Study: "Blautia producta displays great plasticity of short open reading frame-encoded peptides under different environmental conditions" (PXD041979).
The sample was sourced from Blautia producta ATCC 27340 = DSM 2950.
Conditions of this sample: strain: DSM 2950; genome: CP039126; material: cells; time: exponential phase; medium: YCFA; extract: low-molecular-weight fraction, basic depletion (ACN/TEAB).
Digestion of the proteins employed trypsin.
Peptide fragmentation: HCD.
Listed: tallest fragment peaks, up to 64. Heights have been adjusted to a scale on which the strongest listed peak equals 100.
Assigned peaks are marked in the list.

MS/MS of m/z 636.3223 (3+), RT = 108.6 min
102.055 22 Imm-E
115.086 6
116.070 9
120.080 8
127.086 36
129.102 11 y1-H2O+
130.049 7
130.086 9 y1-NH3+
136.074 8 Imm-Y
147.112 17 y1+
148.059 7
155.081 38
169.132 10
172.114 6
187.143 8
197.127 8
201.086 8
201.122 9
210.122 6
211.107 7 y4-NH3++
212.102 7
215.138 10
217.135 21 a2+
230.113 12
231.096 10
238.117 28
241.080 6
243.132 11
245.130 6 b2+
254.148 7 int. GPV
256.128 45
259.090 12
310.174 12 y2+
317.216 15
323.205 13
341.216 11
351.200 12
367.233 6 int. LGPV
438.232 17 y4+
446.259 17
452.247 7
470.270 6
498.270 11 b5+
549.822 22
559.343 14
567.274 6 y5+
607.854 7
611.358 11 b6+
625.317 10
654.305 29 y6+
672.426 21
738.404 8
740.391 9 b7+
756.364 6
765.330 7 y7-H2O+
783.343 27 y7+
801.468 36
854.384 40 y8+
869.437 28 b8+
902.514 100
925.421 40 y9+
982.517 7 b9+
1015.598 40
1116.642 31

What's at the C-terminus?
K (lysine).

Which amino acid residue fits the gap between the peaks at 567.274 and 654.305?
The two peaks differ by 87.031; this matches serine (S), residue mass 87.032.

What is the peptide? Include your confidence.
MLGPVIEEIAAESEGAYK
Estimated confidence: confident, 99%